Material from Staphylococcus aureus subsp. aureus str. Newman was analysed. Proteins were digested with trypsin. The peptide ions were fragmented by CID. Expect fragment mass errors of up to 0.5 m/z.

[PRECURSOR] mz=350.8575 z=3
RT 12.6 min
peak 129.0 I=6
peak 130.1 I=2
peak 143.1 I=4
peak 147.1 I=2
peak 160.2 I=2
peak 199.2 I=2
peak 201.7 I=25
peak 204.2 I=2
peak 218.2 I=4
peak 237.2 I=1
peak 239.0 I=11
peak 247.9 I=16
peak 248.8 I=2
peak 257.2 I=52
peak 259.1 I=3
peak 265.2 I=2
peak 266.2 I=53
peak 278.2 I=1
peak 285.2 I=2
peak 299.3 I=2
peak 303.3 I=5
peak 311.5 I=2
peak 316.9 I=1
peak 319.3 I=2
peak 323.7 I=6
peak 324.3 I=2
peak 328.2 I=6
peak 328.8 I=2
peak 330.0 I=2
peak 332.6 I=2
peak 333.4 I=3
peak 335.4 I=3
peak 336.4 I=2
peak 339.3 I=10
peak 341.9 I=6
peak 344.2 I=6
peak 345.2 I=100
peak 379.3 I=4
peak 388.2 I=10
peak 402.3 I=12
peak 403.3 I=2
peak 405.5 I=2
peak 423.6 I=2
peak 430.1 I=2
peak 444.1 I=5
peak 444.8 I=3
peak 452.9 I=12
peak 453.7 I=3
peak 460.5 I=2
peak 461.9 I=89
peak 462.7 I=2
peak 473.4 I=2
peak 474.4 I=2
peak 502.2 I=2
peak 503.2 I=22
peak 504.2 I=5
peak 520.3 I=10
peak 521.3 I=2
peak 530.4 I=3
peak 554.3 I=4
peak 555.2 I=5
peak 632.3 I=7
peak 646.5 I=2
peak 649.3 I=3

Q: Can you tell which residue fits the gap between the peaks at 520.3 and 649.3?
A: That is a gap of 129.0, so it matches glutamate (E) (residue mass 129.0).

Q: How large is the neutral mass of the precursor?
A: 1049.551 Da [(m/z − 1.00728) × 3].

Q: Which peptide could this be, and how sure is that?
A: KFEDEVRK
Estimated probability: 0.99

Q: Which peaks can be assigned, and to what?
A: y1 147.1, y2 303.3, y3 402.3, y3²⁺ 201.7, y4²⁺ 266.2, y7²⁺ 461.9, b4 520.3, b5 649.3, y4-H2O²⁺ 257.2, b4-NH3 503.2, y6²⁺ or b3-NH3 388.2, b7²⁺ or y7-H2O²⁺ 452.9, p-H2O³⁺ 345.2, y3+i 403.3, b4-NH3+i 504.2, b4+i 521.3

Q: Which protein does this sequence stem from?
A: GTPase Der (der, A6QH24), residues 308 to 315.

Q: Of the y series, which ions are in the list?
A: y1, y2, y3, y4 and y7.